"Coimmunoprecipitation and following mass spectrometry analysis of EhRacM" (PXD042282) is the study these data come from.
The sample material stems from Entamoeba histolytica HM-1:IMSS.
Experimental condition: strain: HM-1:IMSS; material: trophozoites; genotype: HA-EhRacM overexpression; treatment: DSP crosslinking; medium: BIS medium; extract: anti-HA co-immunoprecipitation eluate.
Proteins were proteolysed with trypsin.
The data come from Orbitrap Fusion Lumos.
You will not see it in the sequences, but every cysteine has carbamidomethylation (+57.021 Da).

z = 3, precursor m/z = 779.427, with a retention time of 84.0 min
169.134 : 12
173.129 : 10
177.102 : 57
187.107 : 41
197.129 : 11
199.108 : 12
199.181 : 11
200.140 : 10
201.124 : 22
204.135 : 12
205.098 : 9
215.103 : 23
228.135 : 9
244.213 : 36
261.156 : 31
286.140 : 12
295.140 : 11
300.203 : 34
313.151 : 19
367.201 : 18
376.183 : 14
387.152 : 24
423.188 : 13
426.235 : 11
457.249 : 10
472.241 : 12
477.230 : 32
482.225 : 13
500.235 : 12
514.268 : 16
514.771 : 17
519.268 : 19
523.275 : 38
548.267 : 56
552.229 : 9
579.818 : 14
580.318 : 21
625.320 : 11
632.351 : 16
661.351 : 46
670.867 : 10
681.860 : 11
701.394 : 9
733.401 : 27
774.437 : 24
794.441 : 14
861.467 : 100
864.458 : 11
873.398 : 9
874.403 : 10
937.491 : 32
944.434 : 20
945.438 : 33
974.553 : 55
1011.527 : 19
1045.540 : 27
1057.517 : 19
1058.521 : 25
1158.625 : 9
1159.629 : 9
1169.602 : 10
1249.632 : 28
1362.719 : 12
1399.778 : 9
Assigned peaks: y2 261.156, y3 376.183, y4 477.230, y5 548.267, y6 661.351, y7 774.437, y8 861.467, y9 974.553, y13 1399.778, b2 205.098, b9 937.491, b12 1249.632, b12++ 625.320, b13 1362.719, b13++ 681.860, a2 177.102, int(PTN-H2O) 295.140, int(PTN) 313.151, int(PTNI) 426.235, int(PVANH) 519.268, int(PVANHI) 632.351
Leading candidate: GFPVANHITPTNIISLLATDNK
Posterior probability: 99%
Modified residues: none
Formula: C105H170N28O32
Monoisotopic mass: 2335.2536 Da
Explained intensity: 45%
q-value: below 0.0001
Protein: AP-5 complex subunit zeta-1 C-terminal TPR domain-containing protein (EHI_178870, C4LUV1)
Position in protein: 99-120
Precursor neutral mass: 2335.259 Da
Stretches of unproven order: G1-F2, P3-T9, P10-N12, N21-K22
Another precursor seems to contribute: DVDGLIAEYVDYGK, charge 2, m/z 778.88; its peaks: y2 204.135, b2 215.103, y3 367.201, b4 387.152, y4 482.225, b5 500.235, y7 873.398, y8 944.434, y9 1057.517